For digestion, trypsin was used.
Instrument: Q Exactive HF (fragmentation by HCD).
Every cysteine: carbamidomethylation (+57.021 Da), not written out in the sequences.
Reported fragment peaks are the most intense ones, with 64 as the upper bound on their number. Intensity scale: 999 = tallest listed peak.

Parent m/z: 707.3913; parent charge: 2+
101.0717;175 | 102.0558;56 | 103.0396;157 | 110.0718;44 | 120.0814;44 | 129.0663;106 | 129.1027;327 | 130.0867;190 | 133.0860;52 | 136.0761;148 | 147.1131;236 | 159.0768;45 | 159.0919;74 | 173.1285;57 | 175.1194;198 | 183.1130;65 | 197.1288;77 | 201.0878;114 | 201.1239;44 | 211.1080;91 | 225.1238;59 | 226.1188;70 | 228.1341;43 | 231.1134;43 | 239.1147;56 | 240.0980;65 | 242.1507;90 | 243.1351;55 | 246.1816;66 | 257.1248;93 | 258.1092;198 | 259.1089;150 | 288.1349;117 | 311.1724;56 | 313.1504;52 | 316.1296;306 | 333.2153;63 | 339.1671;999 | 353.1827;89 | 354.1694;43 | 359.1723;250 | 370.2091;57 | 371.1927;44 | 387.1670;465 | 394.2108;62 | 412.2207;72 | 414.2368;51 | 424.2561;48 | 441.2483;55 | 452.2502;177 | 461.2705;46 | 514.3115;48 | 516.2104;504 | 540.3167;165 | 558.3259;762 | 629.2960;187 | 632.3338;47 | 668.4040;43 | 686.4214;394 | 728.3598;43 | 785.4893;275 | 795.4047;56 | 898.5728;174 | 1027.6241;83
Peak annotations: 147.1131 y1 +K; 246.1816 y2 +V; 333.2153 y3 +S; 461.2705 y5 +GA; 558.3259 y6 +P; 686.4214 y7 +K; 785.4893 y8 +V; 898.5728 y9 +L; 1027.6241 y10 +E; 514.3115 y10 2+; 316.1296 b3 +(carb)-QSG; 387.1670 b4 +A; 516.2104 b5 +E; 629.2960 b6 +L; 728.3598 b7 +V; 129.1027 y1-H2O; 130.0867 y1-NH3; 540.3167 y6-H2O; 668.4040 y7-H2O; 231.1134 a2; 288.1349 a3; 129.0663 int(GA); 159.0768 int(AS); 201.0878 int(AE); 225.1238 int(EL-H2O); 226.1188 int(PGA); 240.0980 int(GAE-H2O); 243.1351 int(EL); 258.1092 int(GAE); 313.1504 int(PGAS); 371.1927 int(GAEL); 412.2207 int(PGASV); 101.0717 imm(Q); 102.0558 imm(E)
Sequence: (carb)-QSGAELVKPGASVK
Confidence: 90%
Modified residues: carbamylation on the N-terminus | Chemical formula: C60H104N18O21 | Error: +4.0 ppm | Share of listed intensity explained: 62% | Cleavages seen: 10 of 13 | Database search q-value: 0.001